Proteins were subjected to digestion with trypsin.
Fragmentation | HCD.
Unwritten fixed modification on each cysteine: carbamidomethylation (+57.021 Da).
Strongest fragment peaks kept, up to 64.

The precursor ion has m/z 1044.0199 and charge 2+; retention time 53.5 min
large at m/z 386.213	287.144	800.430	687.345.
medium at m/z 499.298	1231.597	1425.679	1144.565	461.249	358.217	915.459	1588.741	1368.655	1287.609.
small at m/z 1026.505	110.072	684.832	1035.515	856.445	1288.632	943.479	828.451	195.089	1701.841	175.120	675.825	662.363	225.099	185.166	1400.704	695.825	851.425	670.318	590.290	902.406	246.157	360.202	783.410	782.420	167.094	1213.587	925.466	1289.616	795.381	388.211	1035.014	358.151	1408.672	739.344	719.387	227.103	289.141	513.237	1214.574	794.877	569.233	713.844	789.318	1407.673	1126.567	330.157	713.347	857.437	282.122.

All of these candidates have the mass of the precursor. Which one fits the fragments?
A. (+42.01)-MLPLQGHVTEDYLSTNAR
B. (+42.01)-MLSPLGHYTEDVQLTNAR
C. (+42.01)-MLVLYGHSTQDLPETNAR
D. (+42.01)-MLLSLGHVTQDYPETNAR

The answer is C.

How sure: 99%
Peak annotations: 110.072: immonium H, 167.094: int(GH-28), 175.120: y_1, 195.089: int(GH), 225.099: int(HS), 227.103: int(PE), 246.157: y_2, 282.122: int(GHS), 287.144: b_2, 358.151: int(YGH), 358.217: a_3, 360.202: y_3, 386.213: b_3, 461.249: y_4, 499.298: b_4, 513.237: int(PETNA), 590.290: y_5, 662.363: b_5, 670.318: y_6-17, 675.825: y_12-18^2, 684.832: y_12^2, 687.345: y_6, 713.347: y_13^2, 713.844: y_13^2 13C, 719.387: b_6, 782.420: y_7-18, 783.410: y_7-17, 794.877: y_14^2, 795.381: y_14^2 13C, 800.430: y_7, 828.451: a_7, 851.425: y_15^2, 856.445: b_7, 915.459: y_8, 925.466: b_8-18, 943.479: b_8, 1026.505: b_9-18, 1035.014: precursor-18^2, 1035.515: precursor-17^2, 1144.565: y_10, 1213.587: y_11-18, 1214.574: y_11-17, 1231.597: y_11, 1287.609: b_11, 1368.655: y_12, 1400.704: b_12, 1407.673: y_13-18, 1408.672: y_13-18 13C, 1425.679: y_13, 1588.741: y_14, 1701.841: y_15